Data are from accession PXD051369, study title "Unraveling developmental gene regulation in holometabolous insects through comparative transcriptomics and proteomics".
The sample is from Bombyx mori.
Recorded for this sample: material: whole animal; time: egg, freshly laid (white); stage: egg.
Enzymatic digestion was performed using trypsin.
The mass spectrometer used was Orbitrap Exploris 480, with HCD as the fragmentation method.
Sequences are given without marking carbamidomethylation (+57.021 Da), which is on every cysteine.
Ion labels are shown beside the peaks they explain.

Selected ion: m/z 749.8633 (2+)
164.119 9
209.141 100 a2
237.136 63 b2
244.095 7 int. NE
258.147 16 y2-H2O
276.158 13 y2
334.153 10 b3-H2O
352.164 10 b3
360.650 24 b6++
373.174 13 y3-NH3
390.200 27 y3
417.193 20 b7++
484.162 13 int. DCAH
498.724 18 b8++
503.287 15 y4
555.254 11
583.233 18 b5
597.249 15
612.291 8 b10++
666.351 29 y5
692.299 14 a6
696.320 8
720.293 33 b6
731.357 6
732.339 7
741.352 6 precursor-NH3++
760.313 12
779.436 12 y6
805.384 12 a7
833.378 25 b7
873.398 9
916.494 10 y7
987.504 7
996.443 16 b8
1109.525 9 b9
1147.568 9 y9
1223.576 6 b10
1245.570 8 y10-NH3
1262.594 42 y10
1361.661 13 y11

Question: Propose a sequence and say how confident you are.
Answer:
  HVDCAHIYLNEK (prob. 99%)